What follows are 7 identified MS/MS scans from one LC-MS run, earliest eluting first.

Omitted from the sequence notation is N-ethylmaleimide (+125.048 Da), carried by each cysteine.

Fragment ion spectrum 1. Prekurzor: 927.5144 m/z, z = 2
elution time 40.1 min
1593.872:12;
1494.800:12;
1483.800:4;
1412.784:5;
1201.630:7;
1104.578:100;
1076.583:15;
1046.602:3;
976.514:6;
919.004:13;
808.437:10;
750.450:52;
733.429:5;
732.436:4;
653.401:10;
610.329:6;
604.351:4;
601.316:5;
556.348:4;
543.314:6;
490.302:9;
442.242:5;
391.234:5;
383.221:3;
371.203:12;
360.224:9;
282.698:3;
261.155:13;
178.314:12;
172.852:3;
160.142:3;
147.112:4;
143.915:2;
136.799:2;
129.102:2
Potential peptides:
#1 RVDAPAPTPAQPPPVVNK (99%)
Chemical formula: C83H136N24O24 | Monoisotopic mass: 1853.0159 Da | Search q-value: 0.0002
Labelled peaks:
y1-18: 129.102
y1: 147.112
y2: 261.155
y3: 360.224
b3: 371.203
internal-PPPV: 391.234
b4: 442.242
internal-PPPVV: 490.302
y5: 556.348
b12(2+): 601.316
b6: 610.329
y6: 653.401
y7-17: 733.429
y7: 750.450
b8: 808.437
p-17(2+): 919.004
b10: 976.514
y10: 1046.602
a11: 1076.583
b11: 1104.578
b12: 1201.630
y14: 1412.784
b15: 1494.800
b16: 1593.872

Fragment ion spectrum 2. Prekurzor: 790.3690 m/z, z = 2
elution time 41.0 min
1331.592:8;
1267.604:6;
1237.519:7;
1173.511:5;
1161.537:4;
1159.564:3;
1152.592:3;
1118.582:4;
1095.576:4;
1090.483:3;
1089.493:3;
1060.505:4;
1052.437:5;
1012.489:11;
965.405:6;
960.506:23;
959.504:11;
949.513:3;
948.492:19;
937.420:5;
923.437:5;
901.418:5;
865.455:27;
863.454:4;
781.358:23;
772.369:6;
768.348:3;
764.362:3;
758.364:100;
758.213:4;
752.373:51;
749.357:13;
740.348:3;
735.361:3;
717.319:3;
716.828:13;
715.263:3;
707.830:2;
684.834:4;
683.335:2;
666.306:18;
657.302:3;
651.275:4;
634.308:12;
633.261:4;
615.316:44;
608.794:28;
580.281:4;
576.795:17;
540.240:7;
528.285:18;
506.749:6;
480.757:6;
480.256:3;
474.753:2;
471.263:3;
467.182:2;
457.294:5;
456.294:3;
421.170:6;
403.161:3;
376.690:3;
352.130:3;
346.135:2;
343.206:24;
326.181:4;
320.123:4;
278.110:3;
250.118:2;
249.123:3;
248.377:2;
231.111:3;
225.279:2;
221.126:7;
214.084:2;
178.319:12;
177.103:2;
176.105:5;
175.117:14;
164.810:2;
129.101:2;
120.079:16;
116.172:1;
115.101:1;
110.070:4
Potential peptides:
#1 FTDGFM[Oxidation]LHSGQPAR (99%)
Chemical formula: C69H102N20O21S | Monoisotopic mass: 1578.7249 Da | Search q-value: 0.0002
Labelled peaks:
Imm-H: 110.070
Imm-F: 120.079
y1: 175.117
a2: 221.126
b2-18: 231.111
b2: 249.123
internal-DGF: 320.123
y3-17: 326.181
y3: 343.206
b3-18: 346.135
internal-GFM[Oxidation]: 352.130
y7(2+): 376.690
b4-18: 403.161
b4: 421.170
y4: 471.263
y9-64(2+): 474.753
y9(2+): 506.749
y5: 528.285
y11-64(2+): 576.795
y10(2+): 580.281
y11(2+): 608.794
y6: 615.316
y12-64(2+): 634.308
b6-64: 651.275
y12-18(2+): 657.302
y12(2+): 666.306
y13-64(2+): 684.834
y13-18(2+): 707.830
b6: 715.263
y13(2+): 716.828
y7: 752.373
p-64(2+): 758.364
p-18(2+): 781.358
y8: 865.455
b8-64: 901.418
a8: 937.420
y9-64: 948.492
b8: 965.405
y9: 1012.489
b9: 1052.437
y10: 1159.564
b11: 1237.519
y12-64: 1267.604
y12: 1331.592

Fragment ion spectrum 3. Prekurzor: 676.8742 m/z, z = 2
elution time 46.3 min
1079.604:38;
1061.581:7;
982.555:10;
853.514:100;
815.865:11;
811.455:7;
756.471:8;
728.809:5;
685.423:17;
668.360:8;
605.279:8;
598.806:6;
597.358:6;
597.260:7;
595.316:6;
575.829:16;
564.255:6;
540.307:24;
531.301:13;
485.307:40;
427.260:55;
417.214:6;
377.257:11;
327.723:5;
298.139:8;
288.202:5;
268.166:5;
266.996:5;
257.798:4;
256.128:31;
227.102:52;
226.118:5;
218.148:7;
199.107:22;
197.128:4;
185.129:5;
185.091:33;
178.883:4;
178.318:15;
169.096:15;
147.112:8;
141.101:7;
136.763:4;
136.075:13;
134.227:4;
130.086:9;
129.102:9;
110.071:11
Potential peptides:
#1 TTAPEPASIPAVAK (99%)
Chemical formula: C60H101N15O20 | Monoisotopic mass: 1351.7347 Da | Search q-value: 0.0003
Labelled peaks:
y1-18: 129.102
y1-17: 130.086
internal-AP-28: 141.101
y1: 147.112
internal-AP: 169.096
b2-18: 185.091
internal-PE-28: 199.107
y2: 218.148
internal-PE: 227.102
b3-18: 256.128
internal-PAV: 268.166
internal-APE: 298.139
y9(2+): 427.260
y5: 485.307
y11-18(2+): 531.301
y11(2+): 540.307
y12(2+): 575.829
p-17(2+): 668.360
y7: 685.423
y9: 853.514
y10: 982.555
y11: 1079.604

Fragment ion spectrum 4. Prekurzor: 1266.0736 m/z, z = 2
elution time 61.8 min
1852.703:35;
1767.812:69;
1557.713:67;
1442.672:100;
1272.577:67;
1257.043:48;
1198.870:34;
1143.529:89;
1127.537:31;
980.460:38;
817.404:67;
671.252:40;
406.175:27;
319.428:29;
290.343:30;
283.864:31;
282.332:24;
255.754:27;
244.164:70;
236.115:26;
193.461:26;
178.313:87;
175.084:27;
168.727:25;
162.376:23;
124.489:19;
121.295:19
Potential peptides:
#1 EGSSSTASGPIDGLEYYGSDAAATPK (90%)
Chemical formula: C107H163N27O44 | Monoisotopic mass: 2530.1347 Da | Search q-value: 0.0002
Labelled peaks:
y2: 244.164
y9: 817.404
y10: 980.460
y11: 1143.529
y12: 1272.577
y14: 1442.672
y15: 1557.713
y17: 1767.812

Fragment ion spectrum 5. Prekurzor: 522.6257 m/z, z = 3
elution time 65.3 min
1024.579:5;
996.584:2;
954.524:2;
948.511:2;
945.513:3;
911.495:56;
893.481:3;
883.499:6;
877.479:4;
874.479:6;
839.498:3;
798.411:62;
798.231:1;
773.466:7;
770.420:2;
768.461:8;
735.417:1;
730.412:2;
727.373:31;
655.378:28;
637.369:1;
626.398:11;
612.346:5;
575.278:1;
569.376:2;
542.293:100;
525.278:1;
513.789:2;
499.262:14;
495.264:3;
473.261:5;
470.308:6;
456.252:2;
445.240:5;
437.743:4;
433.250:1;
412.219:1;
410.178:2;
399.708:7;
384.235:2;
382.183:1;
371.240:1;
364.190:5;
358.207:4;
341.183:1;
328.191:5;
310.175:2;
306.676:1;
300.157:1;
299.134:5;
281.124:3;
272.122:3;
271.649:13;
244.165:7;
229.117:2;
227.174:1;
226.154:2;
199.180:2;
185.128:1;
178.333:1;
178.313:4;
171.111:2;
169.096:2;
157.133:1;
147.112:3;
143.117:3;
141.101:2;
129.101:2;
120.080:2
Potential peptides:
#1 RAGVDLDALLPSNPK (99%)
Chemical formula: C68H116N20O22 | Monoisotopic mass: 1564.8573 Da | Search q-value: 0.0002
Labelled peaks:
y1-18: 129.101
y1: 147.112
internal-AL-28: 157.133
internal-AL: 185.128
internal-LL-28: 199.180
y2-18: 226.154
internal-LL: 227.174
internal-DL: 229.117
y2: 244.165
y5(2+): 271.649
internal-GVD: 272.122
internal-PSN-18: 281.124
internal-PSN: 299.134
internal-LDA: 300.157
b6(2+): 306.676
y6(2+): 328.191
y3-17: 341.183
y3: 358.207
b7(2+): 364.190
b4: 384.235
b8(2+): 399.708
internal-LPSN: 412.219
y4: 445.240
b9(2+): 456.252
b5: 499.262
y5: 542.293
b6: 612.346
y6-18: 637.369
y6: 655.378
b7: 727.373
y7: 768.461
a8: 770.420
b8: 798.411
y8: 839.498
a9: 883.499
b9-18: 893.481
b9: 911.495
y9: 954.524
a10: 996.584
b10: 1024.579

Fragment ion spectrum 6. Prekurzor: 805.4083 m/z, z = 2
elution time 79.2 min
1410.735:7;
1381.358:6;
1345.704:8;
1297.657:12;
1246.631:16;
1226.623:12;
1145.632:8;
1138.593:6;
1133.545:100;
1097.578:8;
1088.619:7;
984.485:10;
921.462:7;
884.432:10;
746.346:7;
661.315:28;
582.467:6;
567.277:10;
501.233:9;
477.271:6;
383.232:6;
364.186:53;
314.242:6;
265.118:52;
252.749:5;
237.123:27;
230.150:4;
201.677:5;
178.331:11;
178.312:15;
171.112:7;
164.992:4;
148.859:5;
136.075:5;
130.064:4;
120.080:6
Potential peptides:
#1 TYVLPDFLPDSTNK (90%)
Chemical formula: C74H112N16O24 | Monoisotopic mass: 1608.8035 Da | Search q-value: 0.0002
Labelled peaks:
Imm-F: 120.080
Imm-Y: 136.075
a2: 237.123
b2: 265.118
b3: 364.186
b4: 477.271
y10(2+): 567.277
y6: 661.315
y8: 921.462
y10: 1133.545
y11: 1246.631
y12: 1345.704

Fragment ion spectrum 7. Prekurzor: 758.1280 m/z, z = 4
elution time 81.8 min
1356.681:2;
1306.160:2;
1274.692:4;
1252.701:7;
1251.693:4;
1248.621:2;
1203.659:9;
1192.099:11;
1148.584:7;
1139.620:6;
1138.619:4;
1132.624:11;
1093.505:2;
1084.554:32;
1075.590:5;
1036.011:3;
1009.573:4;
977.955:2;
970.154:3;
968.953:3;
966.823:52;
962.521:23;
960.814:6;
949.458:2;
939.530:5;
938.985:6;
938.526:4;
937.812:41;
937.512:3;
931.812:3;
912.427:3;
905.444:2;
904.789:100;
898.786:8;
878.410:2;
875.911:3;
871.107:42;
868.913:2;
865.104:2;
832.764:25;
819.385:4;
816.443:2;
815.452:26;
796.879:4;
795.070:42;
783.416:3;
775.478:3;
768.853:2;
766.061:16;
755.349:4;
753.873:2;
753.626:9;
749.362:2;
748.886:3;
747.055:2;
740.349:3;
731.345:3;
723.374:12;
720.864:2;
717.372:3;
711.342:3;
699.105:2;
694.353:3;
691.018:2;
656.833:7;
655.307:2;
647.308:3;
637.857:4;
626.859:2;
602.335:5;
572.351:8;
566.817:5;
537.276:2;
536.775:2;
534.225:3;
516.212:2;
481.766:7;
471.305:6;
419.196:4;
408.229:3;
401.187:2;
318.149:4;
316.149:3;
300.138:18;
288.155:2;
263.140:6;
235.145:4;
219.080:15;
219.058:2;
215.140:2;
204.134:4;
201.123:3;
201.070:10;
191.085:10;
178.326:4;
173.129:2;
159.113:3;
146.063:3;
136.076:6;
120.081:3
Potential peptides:
#1 MSVTDLSGAPHGPVDQYAAGLFGWTPRAK (99%)
Chemical formula: C136H205N37O40S | Monoisotopic mass: 3028.4865 Da | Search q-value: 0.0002
Labelled peaks:
Imm-F: 120.081
Imm-Y: 136.076
a2: 191.085
b2-18: 201.070
y2-17: 201.123
b2: 219.080
internal-SVT: 288.155
b3-18: 300.138
internal-VTD: 316.149
b3: 318.149
b4-18: 401.187
y7(2+): 408.229
b4: 419.196
y4: 471.305
y8(2+): 481.766
b5-18: 516.212
b5: 534.225
y10(2+): 566.817
y5: 572.351
y11(2+): 602.335
y12(2+): 637.857
b6: 647.308
y19(3+): 691.018
y20(3+): 723.374
y21(3+): 747.055
p-18(4+): 753.626
p-17(4+): 753.873
y22(3+): 766.061
y14(2+): 783.416
y23(3+): 795.070
b16(2+): 796.879
y7: 815.452
y24(3+): 832.764
y25(3+): 871.107
b17(2+): 878.410
y26(3+): 904.789
y27(3+): 937.812
y17(2+): 938.985
y8: 962.521
y28(3+): 966.823
b20-18(2+): 968.953
b20(2+): 977.955
y20(2+): 1084.554
y10: 1132.624
y22(2+): 1148.584
y23(2+): 1192.099
y11: 1203.659
y12: 1274.692
y25(2+): 1306.160
y26(2+): 1356.681

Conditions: Species in the dataset: Yarrowia lipolytica and Rhodotorula toruloides. The sample: strain: IFO0880; material: cells; method: label-free data-dependent acquisition, Orbitrap Fusion Lumos. Cleaved with trypsin. Fragmentation was done with HCD.